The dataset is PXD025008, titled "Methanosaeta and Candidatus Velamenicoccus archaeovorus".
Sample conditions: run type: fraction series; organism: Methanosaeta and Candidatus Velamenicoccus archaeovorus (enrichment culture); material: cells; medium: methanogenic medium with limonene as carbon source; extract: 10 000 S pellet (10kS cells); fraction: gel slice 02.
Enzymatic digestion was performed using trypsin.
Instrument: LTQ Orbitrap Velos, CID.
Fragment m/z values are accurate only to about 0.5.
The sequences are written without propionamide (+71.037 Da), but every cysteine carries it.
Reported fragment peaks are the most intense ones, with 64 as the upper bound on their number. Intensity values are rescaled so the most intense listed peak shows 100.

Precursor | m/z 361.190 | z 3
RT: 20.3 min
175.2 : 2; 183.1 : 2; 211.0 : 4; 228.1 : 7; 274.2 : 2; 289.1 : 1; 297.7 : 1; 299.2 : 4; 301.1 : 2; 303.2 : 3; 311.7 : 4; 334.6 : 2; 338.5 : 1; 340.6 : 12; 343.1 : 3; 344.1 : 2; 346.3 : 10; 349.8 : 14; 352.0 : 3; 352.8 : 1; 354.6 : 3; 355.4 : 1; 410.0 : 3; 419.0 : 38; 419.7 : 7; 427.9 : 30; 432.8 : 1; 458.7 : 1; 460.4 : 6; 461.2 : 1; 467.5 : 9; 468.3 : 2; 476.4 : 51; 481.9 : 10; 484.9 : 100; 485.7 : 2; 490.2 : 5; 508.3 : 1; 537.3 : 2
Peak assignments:
y7²⁺	484.9
y6²⁺	427.9
b2	228.1
y3	460.4
y4²⁺	299.2
b5²⁺	311.7
b2-NH3	211.0
y3+i	461.2
ID: LNQEHWVR (98%)
Theoretical neutral mass: 1080.5465 Da
Backbone bonds with an ion: 4 of 7
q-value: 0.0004
Measured neutral mass: 1080.548 Da
Order taken from the database: Q3-E4, W6-R8